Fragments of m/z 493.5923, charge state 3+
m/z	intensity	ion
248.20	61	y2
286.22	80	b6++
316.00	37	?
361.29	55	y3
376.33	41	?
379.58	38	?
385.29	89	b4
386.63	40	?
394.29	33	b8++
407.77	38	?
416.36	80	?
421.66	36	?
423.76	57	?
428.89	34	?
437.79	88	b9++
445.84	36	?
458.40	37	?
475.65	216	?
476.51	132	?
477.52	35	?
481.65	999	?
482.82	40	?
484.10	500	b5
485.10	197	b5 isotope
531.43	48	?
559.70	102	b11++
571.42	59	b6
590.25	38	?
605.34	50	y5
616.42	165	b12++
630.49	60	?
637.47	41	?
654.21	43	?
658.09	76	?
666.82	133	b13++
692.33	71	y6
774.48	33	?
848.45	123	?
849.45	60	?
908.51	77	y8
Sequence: RGGNVSSESLMLTK
Probability correct: 99%
Molecular formula: C60H107N19O22S; Monoisotopic mass: 1477.7559 Da; Explained intensity: 42%; Bonds covered: 8 of 13; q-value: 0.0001; Neutral mass: 1477.755 Da; Order not shown by the fragments: R1-N4, S7-E8, L10-M11

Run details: Species in the dataset: Bathymodiolus thermophilus and Bathymodiolus azoricus. Recorded for this sample: material: gill tissue. The protease used was trypsin. Fragment tolerance: 0.5 m/z.